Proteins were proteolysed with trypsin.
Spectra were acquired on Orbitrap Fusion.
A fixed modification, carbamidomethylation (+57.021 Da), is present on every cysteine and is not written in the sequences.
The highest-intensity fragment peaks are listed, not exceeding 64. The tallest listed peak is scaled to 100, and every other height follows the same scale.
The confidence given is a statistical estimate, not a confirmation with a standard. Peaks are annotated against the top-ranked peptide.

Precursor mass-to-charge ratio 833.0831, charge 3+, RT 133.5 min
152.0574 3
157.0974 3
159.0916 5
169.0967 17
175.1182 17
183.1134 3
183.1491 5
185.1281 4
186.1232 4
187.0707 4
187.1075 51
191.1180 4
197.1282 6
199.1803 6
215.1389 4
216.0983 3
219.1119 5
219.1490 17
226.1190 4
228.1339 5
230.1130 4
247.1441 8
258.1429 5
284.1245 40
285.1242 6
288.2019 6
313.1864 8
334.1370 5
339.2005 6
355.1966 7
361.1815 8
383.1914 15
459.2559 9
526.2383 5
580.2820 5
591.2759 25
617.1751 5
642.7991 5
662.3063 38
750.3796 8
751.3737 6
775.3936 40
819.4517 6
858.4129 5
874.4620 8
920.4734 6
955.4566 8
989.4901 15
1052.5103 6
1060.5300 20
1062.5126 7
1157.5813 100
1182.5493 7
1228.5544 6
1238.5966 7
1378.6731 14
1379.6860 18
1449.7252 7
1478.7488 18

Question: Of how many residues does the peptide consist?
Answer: The peptide has 23 residues.

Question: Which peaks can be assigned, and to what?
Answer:
175.12,y1+ +R
361.18,y3+ +GE
591.28,y5+ +TE
662.31,y6+ +A
775.39,y7+ +I
874.46,y8+ +V
989.49,y9+ +D
1060.53,y10+ +A
1157.58,y11+ +P
247.14,b2+ +FV
580.28,b5+ +ADF
750.38,b7+ +IG
219.15,a2+
169.10,internal-PA
185.13,internal-IA
187.07,internal-AD
216.10,internal-TN
284.12,internal-PAD
334.14,internal-ADF
383.19,internal-PADV

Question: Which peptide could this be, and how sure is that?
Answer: FVADFIGDTNFLPADVIATEGER - 99%

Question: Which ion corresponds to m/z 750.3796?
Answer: The m/z 750.3796 peak is b7+, meaning the first 7 residues (FVADFIG), charge 1+.